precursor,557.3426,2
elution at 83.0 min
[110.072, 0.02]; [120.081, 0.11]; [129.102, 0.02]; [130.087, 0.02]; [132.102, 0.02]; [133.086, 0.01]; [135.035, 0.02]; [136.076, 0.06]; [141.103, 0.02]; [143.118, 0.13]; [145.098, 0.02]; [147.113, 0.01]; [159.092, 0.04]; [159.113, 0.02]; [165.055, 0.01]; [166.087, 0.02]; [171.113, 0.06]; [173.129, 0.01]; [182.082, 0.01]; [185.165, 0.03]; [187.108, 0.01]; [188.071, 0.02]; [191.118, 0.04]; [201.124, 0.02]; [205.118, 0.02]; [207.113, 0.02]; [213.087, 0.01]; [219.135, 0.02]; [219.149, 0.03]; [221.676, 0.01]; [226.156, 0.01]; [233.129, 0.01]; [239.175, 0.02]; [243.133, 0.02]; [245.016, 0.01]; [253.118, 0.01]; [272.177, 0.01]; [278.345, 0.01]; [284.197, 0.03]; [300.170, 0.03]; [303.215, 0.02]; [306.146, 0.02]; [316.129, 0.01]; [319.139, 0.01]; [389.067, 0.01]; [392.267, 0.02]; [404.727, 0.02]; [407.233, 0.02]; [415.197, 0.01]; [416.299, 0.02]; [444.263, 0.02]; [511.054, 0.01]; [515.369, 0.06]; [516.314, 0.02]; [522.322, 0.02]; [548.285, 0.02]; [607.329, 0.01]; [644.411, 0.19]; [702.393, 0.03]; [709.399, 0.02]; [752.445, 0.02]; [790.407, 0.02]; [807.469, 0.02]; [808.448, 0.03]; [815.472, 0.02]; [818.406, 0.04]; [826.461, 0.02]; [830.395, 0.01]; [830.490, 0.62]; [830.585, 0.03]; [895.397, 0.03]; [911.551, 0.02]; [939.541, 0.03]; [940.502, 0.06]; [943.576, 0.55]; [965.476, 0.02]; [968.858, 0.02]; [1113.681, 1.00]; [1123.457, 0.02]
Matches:
1) AVIWEVLRK: very high
Modified residues: none
Precursor error: +0.0 ppm
Order not fixed by the main ion series: A1-V2
Fragment annotation: 129.102 (y1-18), 130.087 (y1-17), 143.118 (a2), 147.113 (y1), 159.092 (imm W), 171.113 (b2), 272.177 (int IW-28), 284.197 (b3), 300.170 (int IW), 303.215 (y2), 316.129 (int WE), 407.233 (y6-17(2+)), 415.197 (int WEV), 416.299 (y3), 515.369 (y4), 644.411 (y5), 830.490 (y6), 943.576 (y7), 1113.681 (prec)

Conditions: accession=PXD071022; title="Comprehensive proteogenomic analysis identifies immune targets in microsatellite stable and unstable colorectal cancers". Sample from Homo sapiens. Sample conditions: material: primary tumor tissue (colon); clinical group: gastrointestinal stromal tumor; extract: HLA class I peptides (W6/32 immunoprecipitation). Digestion enzyme: none used. Instrument: Orbitrap Ascend.